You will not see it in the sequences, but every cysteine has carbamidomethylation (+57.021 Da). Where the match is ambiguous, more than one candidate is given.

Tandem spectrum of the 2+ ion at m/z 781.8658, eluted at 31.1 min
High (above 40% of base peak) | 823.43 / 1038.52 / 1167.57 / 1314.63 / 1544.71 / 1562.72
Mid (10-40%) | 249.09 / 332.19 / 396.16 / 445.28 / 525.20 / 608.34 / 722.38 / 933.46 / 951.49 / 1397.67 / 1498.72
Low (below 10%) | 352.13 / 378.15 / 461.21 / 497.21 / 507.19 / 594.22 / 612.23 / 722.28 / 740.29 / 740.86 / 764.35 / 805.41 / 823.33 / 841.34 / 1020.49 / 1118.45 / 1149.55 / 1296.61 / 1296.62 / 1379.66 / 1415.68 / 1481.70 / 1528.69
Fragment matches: 1038.52 (y9) | 1167.57 (y10) | 823.43 (y7) | 1562.72 (precursor) | 1314.63 (y11) | 722.38 (y6) | 951.49 (y8) | 525.20 (b4) | 396.16 (b3) | 445.28 (y4) | 332.19 (y3) | 608.34 (y5) | 1397.67 (y12-H2O) | 249.09 (b2) | 1149.55 (y10-H2O) | 722.28 (b6-H2O) | 612.23 (b5) | 507.19 (b4-H2O) | 378.15 (b3-H2O) | 1415.68 (y12) | 1118.45 (b9) | 461.21 (b4-CH4SO) | 740.29 (b6) | 1296.62 (y11-H2O) | 594.22 (b5-H2O) | 841.34 (b7) | 497.21 (a4) | 823.33 (b7-H2O)
Candidate: M(ox)TFESQTNYLNAK, 0.99
Modified residues: oxidation on M1 | Formula: C67H103N17O24S | Calculated mass: 1561.7083 Da | Explained intensity: 82% | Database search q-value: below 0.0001 | Measured neutral mass: 1561.717 Da | Residues whose order the peaks leave open: N11-K13

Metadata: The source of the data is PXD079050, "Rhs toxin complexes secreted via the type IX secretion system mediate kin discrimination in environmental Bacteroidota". Organism: Chryseobacterium nematophagum. Experimental condition: material: culture supernatant (secreted proteins); genotype: wild type; time: overnight culture; extract: TCA precipitation. Proteolysis was carried out with trypsin. Note that the instrument was timsTOF HT.